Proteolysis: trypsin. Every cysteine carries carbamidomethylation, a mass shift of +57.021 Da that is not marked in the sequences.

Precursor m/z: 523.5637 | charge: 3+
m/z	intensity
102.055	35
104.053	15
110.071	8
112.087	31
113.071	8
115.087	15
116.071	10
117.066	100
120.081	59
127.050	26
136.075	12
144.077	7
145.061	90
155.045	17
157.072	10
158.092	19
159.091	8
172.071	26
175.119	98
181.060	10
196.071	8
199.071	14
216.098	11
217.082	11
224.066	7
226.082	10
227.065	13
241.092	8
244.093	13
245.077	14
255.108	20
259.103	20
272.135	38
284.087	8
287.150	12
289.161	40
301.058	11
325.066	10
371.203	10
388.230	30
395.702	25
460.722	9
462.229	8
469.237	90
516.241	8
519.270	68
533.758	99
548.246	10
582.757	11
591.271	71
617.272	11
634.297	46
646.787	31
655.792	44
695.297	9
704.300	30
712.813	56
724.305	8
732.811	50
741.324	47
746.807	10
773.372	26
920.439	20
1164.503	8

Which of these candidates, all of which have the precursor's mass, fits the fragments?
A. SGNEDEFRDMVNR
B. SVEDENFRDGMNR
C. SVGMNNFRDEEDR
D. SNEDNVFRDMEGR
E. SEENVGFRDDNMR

Choice A, SGNEDEFRDMVNR.

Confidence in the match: 0.99
Annotation: 175.119 -> y1, 289.161 -> y2, 388.230 -> y3, 519.270 -> y4, 634.297 -> y5, 395.702 -> y6^2, 469.237 -> y7^2, 533.758 -> y8^2, 591.271 -> y9^2, 655.792 -> y10^2, 712.813 -> y11^2, 741.324 -> y12^2, 145.061 -> b2, 259.103 -> b3, 158.092 -> y1-17, 272.135 -> y2-17, 371.203 -> y3-17, 617.272 -> y5-17, 773.372 -> y6-17, 920.439 -> y7-17, 460.722 -> y7-17^2, 1164.503 -> y9-17, 582.757 -> y9-17^2, 646.787 -> y10-18^2, 704.300 -> y11-17^2, 732.811 -> y12-17^2, 127.050 -> b2-18, 241.092 -> b3-18, 117.066 -> a2, 144.077 -> internal-GN-28, 172.071 -> internal-GN, 216.098 -> internal-NE-28, 217.082 -> internal-ED-28, 226.082 -> internal-NE-18, 227.065 -> internal-ED-18, 244.093 -> internal-NE, 245.077 -> internal-ED, 548.246 -> internal-DEFR, 102.055 -> Imm-E, 104.053 -> Imm-M, 112.087 -> Imm-R-17, 120.081 -> Imm-F